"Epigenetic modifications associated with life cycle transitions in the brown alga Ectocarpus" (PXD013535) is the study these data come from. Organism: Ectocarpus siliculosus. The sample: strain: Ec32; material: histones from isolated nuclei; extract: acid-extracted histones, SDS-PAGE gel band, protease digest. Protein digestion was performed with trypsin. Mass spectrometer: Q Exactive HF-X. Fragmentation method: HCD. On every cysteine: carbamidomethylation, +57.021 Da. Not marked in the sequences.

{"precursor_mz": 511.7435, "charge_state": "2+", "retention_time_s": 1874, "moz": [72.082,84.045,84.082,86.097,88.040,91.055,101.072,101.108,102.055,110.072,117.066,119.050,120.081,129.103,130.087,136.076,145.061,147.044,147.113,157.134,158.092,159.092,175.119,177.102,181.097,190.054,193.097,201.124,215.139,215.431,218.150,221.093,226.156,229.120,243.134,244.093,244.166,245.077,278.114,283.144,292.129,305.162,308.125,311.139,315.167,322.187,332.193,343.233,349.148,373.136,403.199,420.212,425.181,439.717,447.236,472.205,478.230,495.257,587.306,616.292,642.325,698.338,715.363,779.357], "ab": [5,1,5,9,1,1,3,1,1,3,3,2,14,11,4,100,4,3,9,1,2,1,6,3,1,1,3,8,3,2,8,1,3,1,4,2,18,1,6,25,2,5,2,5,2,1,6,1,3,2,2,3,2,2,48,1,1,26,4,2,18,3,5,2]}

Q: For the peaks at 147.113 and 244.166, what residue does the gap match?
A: The residue matching the gap of 97.053 is proline (P), residue mass 97.053.

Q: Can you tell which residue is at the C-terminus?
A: K, that is, lysine.

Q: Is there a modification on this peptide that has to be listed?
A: No modifications to list.

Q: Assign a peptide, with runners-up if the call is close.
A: SGYQDEVPK (confidence 99%)

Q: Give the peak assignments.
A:
- 72.08: immonium V
- 84.05: immonium E-18
- 84.08: immonium K-17
- 88.04: immonium D
- 101.07: immonium Q
- 101.11: immonium K
- 102.06: immonium E
- 117.07: a2
- 129.10: y1-18
- 130.09: y1-17
- 136.08: immonium Y
- 145.06: b2
- 147.11: y1
- 226.16: y2-18
- 244.17: y2
- 308.13: b3
- 343.23: y3
- 373.14: internal QDE
- 439.72: y7(2+)
- 472.21: internal QDEV
- 587.31: y5
- 698.34: y6-17
- 715.36: y6

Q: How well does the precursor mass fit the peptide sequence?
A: With a calculated m/z of 511.7431, the error comes to +0.8 ppm.

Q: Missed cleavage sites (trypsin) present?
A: No site was missed.

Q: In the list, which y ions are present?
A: y1, y2, y3, y5, y6 and y7.